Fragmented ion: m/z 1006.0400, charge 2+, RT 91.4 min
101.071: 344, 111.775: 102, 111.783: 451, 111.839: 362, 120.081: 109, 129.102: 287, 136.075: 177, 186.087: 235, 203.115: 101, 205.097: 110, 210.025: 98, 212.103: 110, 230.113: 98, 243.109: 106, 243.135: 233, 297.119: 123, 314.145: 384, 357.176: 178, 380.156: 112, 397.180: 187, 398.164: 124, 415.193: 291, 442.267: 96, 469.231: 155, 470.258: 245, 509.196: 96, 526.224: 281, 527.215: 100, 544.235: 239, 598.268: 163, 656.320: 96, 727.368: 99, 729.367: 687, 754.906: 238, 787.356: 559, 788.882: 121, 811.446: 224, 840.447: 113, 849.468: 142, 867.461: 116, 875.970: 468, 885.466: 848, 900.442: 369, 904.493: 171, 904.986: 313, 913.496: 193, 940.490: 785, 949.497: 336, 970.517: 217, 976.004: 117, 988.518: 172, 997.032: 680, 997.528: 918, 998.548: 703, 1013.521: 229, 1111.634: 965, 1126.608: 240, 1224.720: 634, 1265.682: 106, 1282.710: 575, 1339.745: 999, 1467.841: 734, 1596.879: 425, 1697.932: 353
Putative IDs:
  ANQTEKDILLRPELEEL [0.99]
Modified residues: none
Calculated monoisotopic mass: 2010.0633 Da
Mass error: +1.0 ppm
Cleavages seen: 15 of 16
Taxon: Homo sapiens
Neutral mass: 2010.065 Da
Fragment annotation:
101.071: 344 imm Q, 111.775: 102 ?, 111.783: 451 ?, 111.839: 362 ?, 120.081: 109 ?, 129.102: 287 ?, 136.075: 177 ?, 186.087: 235 b2, 203.115: 101 ?, 205.097: 110 ?, 210.025: 98 ?, 212.103: 110 internal QT-H2O, 230.113: 98 internal QT, 243.109: 106 internal NQ, 243.135: 233 y2-H2O, 297.119: 123 b3-NH3, 314.145: 384 b3, 357.176: 178 ?, 380.156: 112 ?, 397.180: 187 b4-H2O, 398.164: 124 b4-NH3, 415.193: 291 b4, 442.267: 96 ?, 469.231: 155 internal PELE, 470.258: 245 ?, 509.196: 96 ?, 526.224: 281 b5-H2O, 527.215: 100 ?, 544.235: 239 b5, 598.268: 163 internal PELEE, 656.320: 96 ?, 727.368: 99 ?, 729.367: 687 y6, 754.906: 238 b13 2+, 787.356: 559 b7, 788.882: 121 ?, 811.446: 224 b14 2+, 840.447: 113 ?, 849.468: 142 y14 2+, 867.461: 116 y7-H2O, 875.970: 468 b15 2+, 885.466: 848 y7, 900.442: 369 b8, 904.493: 171 y15-H2O 2+, 904.986: 313 y15-NH3 2+, 913.496: 193 y15 2+, 940.490: 785 b16 2+, 949.497: 336 ?, 970.517: 217 y16 2+, 976.004: 117 ?, 988.518: 172 ?, 997.032: 680 precursor-H2O 2+, 997.528: 918 precursor-NH3 2+, 998.548: 703 y8, 1013.521: 229 b9, 1111.634: 965 y9, 1126.608: 240 b10, 1224.720: 634 y10, 1265.682: 106 b11-NH3, 1282.710: 575 b11, 1339.745: 999 y11, 1467.841: 734 y12, 1596.879: 425 y13, 1697.932: 353 y14

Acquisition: In terms of species, the sample is from Homo sapiens. Peptides were generated by digestion with chymotrypsin. Precursors were fragmented using HCD; instrument: Q Exactive Plus.